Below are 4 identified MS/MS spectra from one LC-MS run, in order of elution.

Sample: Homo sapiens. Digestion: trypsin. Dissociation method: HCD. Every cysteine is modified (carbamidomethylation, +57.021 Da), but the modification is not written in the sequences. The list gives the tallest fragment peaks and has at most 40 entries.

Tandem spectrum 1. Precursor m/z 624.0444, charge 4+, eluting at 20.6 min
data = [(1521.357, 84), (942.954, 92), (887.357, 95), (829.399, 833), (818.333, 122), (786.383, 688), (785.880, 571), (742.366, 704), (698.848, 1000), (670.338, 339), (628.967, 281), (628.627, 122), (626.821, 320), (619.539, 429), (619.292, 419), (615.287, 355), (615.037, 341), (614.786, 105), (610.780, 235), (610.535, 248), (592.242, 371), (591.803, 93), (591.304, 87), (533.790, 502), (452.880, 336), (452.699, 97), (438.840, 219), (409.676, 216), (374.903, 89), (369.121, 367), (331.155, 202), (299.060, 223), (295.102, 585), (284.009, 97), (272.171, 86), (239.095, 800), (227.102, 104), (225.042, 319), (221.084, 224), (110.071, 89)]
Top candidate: QQQHSPESSSGSADVHSVSERPR with an M+1 precursor, very likely
Peak annotations: 698.848 y13 2+, 829.399 y16 2+, 742.366 y14 2+, 786.383 y15 2+ 13C, 785.880 y15 2+, 533.790 y9 2+, 619.539 p-NH3 4+, 619.292 p-H2O 4+, 592.242 b5-NH3, 670.338 y12 2+, 626.821 y11 2+, 628.967 y18 3+ 13C, 409.676 b7-NH3 2+, 818.333 b7-NH3, 628.627 y18 3+, 227.102 int. PE, 452.699 b8-H2O 2+, 591.803 y10 2+ 13C, 110.071 Imm-H, 591.304 y10 2+, 272.171 y2

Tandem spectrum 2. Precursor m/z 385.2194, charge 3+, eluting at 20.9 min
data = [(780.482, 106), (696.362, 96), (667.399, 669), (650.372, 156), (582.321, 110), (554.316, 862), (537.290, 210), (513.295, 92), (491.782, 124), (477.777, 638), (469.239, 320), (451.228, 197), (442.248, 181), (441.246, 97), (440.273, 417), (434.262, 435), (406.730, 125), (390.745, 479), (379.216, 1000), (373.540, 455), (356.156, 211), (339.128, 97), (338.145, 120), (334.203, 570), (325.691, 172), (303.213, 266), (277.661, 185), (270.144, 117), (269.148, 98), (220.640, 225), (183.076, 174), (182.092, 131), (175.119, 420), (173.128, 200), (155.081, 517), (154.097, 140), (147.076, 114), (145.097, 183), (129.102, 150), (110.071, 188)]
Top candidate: QASSILNHKR, near certain
Peak annotations: 379.216 p-H2O 3+, 554.316 y4, 667.399 y5, 477.777 y8 2+, 334.203 y5 2+, 390.745 y6 2+, 434.262 y7 2+, 175.119 y1, 440.273 y3, 469.239 b5-H2O, 303.213 y2, 220.640 y3 2+, 356.156 b4-H2O, 537.290 y4-NH3, 110.071 Imm-H, 277.661 y4 2+, 183.076 b2-NH3, 325.691 y5-NH3 2+, 650.372 y5-NH3, 182.092 b2-H2O, 582.321 b6-H2O, 780.482 y6, 269.148 y4-NH3 2+, 696.362 b7-H2O, 513.295 y9 2+

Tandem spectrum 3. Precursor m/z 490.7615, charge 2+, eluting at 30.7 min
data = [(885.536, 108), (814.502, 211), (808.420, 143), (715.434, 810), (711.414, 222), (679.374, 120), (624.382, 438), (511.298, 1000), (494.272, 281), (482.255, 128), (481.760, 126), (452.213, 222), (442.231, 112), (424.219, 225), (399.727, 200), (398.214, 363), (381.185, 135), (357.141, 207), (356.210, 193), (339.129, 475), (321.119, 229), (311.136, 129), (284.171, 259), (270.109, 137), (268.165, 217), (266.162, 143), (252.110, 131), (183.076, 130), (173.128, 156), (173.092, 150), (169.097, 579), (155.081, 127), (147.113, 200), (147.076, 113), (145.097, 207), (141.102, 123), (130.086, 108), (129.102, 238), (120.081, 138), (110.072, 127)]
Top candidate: (pyro)-QASSILNHK, near certain
Peak annotations: 511.298 y4, 339.129 b4-H2O, 624.382 y5, 398.214 y3, 494.272 y4-NH3, 284.171 y2, 129.102 y1-H2O, 452.213 b5-H2O, 711.414 y6, 357.141 b4, 147.113 y1, 399.727 y7 2+, 356.210 y6 2+, 266.162 y2-H2O, 270.109 b3, 381.185 y3-NH3, 252.110 int. NH, 183.076 b2, 110.072 Imm-H, 155.081 a2, 481.760 p-H2O 2+, 130.086 y1-NH3

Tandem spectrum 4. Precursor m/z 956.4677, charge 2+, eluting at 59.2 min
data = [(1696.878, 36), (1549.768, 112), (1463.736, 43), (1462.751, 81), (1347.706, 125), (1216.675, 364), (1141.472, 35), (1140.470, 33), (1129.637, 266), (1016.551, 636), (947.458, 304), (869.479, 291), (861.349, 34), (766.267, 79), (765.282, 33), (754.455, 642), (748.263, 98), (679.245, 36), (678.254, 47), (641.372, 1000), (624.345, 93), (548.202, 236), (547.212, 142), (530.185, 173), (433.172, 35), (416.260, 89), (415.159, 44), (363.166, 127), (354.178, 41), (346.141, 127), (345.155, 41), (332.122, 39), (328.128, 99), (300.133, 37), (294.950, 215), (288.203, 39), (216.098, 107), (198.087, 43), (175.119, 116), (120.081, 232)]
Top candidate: QSFSDMSIFDLPQQIR, near certain
Peak annotations: 641.372 y5, 754.455 y6, 1016.551 y8, 1216.675 y10, 947.458 p-H2O 2+, 869.479 y7, 1129.637 y9, 548.202 b5-NH3, 120.081 Imm-F, 547.212 b5-H2O, 346.141 b3-NH3, 363.166 b3, 1347.706 y11, 175.119 y1, 1549.768 y13, 216.098 b2, 624.345 y5-NH3, 416.260 y3, 766.267 b7-NH3, 678.254 b6-H2O, 198.087 b2-H2O, 345.155 b3-H2O, 354.178 int. PQQ, 288.203 y2, 679.245 b6-NH3, 433.172 b4-NH3, 1141.472 b10-H2O 13C, 765.282 b7-H2O, 1140.470 b10-H2O